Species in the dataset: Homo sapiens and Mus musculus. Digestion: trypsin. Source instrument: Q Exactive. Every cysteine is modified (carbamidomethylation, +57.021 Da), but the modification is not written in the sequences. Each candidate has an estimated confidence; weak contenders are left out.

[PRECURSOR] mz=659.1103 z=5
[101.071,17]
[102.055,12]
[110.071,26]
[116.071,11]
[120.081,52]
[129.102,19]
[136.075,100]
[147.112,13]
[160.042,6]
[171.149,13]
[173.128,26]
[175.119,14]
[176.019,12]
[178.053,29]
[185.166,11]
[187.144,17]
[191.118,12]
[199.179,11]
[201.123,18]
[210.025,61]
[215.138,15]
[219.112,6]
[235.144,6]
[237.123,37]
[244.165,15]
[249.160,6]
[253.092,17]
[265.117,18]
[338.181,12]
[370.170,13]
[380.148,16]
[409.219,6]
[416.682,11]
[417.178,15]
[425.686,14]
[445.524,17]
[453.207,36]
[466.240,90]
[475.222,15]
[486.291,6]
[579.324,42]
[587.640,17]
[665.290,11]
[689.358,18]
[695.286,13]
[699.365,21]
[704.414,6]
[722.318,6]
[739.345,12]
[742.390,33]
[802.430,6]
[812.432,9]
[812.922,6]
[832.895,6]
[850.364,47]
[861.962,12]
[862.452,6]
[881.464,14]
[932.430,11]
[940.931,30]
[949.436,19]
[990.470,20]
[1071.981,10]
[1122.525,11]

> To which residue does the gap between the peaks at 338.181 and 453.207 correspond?
Observed difference: 115.026. Matching residue: aspartate (D). Residue mass: 115.027.

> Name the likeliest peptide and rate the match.
SLHDPDGQVVTYVSEAHEHDGYLYLGSFR
Confidence: 0.99

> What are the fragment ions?
101.071 (immonium Q), 102.055 (immonium E), 110.071 (immonium H), 120.081 (immonium F), 136.075 (immonium Y), 173.128 (a2), 175.119 (y1), 201.123 (b2), 237.123 (int TY-CO), 253.092 (int HD), 265.117 (int TY), 338.181 (b3), 409.219 (y3), 416.682 (b8-H2O++), 417.178 (b8-NH3++), 425.686 (b8++), 453.207 (b4), 466.240 (y4), 475.222 (b9++), 579.324 (y5), 665.290 (b6), 722.318 (b7), 742.390 (y6), 832.895 (y14++), 850.364 (b8), 940.931 (y16++), 949.436 (b9), 990.470 (y17++), 1122.525 (y19++)

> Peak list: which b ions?
b2, b3, b4, b6, b7, b8 and b9.

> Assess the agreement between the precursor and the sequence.
Since the calculated m/z is 659.1127, the error works out to -3.6 ppm.

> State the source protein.
Adipocyte plasma membrane-associated protein (Apmap, Q9D7N9, Mus musculus), residues 375 to 403.